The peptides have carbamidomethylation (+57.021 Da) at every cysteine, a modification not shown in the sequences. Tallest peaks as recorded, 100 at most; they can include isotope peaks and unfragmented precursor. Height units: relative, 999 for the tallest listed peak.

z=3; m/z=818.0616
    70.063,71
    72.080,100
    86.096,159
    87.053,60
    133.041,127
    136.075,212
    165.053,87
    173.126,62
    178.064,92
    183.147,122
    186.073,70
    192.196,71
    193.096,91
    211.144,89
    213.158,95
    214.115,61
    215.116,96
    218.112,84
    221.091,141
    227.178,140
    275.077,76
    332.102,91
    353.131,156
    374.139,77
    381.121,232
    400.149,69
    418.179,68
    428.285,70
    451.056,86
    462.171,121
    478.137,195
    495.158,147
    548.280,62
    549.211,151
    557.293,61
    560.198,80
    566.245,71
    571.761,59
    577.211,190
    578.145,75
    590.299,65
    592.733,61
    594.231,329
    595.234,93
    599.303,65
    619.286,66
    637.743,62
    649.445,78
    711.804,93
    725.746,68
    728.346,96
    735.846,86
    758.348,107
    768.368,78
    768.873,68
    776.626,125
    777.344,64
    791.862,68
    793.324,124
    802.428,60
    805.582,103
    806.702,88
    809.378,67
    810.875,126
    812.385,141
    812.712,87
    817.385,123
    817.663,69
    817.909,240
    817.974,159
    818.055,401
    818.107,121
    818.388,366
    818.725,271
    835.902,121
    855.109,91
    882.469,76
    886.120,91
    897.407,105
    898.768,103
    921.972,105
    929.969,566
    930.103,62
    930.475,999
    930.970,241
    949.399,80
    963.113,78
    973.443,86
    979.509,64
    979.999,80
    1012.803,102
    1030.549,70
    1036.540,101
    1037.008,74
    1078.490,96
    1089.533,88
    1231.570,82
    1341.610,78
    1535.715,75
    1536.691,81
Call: YGCNVPLLLMNSFNTHDDTLK (prob. 90%)
Modifications: only the fixed ones
Molecular formula: C107H166N28O34S2
Mass error: +2.7 ppm
Bond coverage: 7 of 20
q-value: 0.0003
From protein: UTP--glucose-1-phosphate uridylyltransferase (L484_007784, W9S3E1)
Protein positions: 133-153
Precursor neutral mass: 2451.163 Da
Peaks accounted for:
930.475,y16++ isotope
929.969,y16++
818.055,p+++
818.388,p+++ isotope
594.231,b5
818.725,p+++ 2nd isotope
930.970,y16++ 2nd isotope
381.121,b3
136.075,immonium Y
478.137,b4-NH3
577.211,b5-NH3
86.096,immonium L/I
353.131,a3
495.158,b4
221.091,b2
812.385,p-NH3+++
133.041,immonium C(cam)
1036.540,y18++
72.080,immonium V
728.346,y6
711.804,y12++
595.234,b5 isotope
332.102,int GCN
193.096,a2
812.712,p-NH3+++ isotope
768.368,y13++
1535.715,y13
70.063,immonium P
1030.549,b9
768.873,y13++ isotope
979.509,y17++

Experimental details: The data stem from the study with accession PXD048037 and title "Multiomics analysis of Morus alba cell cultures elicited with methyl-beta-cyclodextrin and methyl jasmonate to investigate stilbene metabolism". Organism: Morus alba. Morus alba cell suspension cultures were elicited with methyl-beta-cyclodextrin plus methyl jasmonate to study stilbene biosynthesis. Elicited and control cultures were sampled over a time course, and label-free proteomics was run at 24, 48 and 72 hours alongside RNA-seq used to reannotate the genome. The sample: material: suspension culture cells; extract: total protein, phenol extraction, tryptic digest. The protease here was trypsin. Tandem mass spectra were obtained on 6550 iFunnel Q-TOF LC/MS by means of CID fragmentation.